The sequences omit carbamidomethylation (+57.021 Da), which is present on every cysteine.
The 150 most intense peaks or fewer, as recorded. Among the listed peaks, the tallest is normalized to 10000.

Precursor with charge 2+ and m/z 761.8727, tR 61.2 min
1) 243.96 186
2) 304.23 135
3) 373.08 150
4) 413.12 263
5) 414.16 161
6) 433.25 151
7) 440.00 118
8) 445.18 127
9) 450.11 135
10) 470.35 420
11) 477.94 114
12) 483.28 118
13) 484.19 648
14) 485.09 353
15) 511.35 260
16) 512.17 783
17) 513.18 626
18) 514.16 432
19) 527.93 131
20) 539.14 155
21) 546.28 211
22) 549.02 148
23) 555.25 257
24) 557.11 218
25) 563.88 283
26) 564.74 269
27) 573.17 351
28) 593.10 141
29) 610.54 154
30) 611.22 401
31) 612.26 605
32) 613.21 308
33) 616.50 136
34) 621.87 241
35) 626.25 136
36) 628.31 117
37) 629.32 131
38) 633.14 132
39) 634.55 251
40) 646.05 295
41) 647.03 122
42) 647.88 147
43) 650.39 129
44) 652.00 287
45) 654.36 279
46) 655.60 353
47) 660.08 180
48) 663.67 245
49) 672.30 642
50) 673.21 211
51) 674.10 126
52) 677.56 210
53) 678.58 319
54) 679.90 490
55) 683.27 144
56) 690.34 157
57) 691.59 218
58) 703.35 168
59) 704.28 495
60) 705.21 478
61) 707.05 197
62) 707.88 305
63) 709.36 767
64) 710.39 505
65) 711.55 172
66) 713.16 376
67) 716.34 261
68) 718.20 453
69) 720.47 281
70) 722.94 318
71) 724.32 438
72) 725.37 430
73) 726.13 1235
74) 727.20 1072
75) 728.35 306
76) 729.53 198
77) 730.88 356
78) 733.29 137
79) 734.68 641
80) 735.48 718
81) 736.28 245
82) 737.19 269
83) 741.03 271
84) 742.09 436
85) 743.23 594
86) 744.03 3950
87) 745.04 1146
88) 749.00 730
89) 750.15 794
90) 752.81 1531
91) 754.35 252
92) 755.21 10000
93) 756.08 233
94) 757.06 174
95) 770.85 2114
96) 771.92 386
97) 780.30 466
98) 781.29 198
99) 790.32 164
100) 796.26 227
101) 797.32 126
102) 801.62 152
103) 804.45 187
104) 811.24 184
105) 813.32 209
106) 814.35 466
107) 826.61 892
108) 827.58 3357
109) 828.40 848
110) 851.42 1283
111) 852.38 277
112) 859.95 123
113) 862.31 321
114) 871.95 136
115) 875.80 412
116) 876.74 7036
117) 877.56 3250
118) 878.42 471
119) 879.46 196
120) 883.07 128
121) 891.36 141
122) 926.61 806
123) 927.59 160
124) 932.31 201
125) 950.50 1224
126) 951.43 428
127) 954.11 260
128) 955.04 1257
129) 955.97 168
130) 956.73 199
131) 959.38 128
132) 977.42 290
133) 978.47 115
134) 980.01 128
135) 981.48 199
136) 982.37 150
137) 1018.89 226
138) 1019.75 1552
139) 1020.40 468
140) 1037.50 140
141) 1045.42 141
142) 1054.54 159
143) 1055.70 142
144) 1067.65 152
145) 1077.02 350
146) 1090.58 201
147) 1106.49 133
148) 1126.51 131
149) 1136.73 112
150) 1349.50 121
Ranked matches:
* VDSN[Deamidated]GVVAAYLEER (good, 85%)
Modified residues: deamidation on N4 | Matched intensity: 14% | Cleavages seen: 6 of 13 | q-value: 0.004 | Precursor neutral mass: 1521.731 Da | Residues the ladder does not order: V1-V6, E12-R14
Peak labels: y4 at 546.28 | b6-H2O at 555.25 | b6 at 573.17 | b7-H2O at 654.36 | b7 at 672.30 | b7 isotope at 673.21 | y5 at 709.36 | b8-NH3 at 726.13 | b8 at 743.23 | p-H2O^2 at 752.81 | y6 at 780.30 | y6 isotope at 781.29 | b9 at 814.35 | y7 at 851.42 | y7 isotope at 852.38 | y8 at 950.50 | y8 isotope at 951.43 | b10 at 977.42 | b10 isotope at 978.47 | b11 at 1090.58

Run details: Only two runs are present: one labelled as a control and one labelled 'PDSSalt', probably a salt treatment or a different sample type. Digestion: trypsin. Fragmentation: CID. Fragment masses are of low resolution, good to about 0.5 m/z.